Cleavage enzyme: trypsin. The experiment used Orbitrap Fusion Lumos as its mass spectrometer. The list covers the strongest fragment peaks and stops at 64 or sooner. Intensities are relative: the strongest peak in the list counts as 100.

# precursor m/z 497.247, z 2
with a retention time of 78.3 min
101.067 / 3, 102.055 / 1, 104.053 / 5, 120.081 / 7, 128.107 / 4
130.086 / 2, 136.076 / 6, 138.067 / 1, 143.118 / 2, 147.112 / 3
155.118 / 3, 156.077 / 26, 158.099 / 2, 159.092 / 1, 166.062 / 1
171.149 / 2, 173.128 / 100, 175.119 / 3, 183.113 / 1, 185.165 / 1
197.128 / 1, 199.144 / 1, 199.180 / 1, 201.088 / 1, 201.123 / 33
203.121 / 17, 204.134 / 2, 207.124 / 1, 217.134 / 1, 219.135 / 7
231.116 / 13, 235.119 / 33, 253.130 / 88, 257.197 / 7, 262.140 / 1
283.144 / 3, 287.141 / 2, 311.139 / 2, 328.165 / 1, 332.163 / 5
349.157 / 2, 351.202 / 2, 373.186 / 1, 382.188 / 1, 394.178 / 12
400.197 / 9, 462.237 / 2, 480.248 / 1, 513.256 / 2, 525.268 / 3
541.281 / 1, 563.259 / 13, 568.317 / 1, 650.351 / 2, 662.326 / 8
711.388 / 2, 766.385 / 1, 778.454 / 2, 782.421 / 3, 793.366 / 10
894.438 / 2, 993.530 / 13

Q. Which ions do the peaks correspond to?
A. [(173.128, "a2"), (253.130, "y2"), (235.119, "y2-H2O"), (201.123, "b2"), (156.077, "y1"), (203.121, "internal VM-CO"), (563.259, "y4"), (231.116, "internal VM"), (394.178, "internal MVY"), (793.366, "y6"), (400.197, "y3"), (662.326, "y5"), (120.081, "immonium F"), (136.076, "immonium Y"), (332.163, "b3"), (104.053, "immonium M"), (283.144, "internal YF-CO"), (311.139, "internal YF"), (382.188, "y3-H2O"), (183.113, "b2-H2O"), (138.067, "y1-H2O")]

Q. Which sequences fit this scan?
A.
  TVMVYFPH | 0.99

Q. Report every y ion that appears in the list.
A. y1, y2, y3, y4, y5 and y6.

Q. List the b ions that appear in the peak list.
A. b2 and b3.

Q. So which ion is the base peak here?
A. That peak, m/z 173.128, is a2: the first 2 residues (TV), charge 1+, minus CO.

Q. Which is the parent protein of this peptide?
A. Thioredoxin domain-containing protein (g.19013, A0A1B6F5V9, Cuerna arida), residues 184 to 191; number of other genes with the same peptide: 1.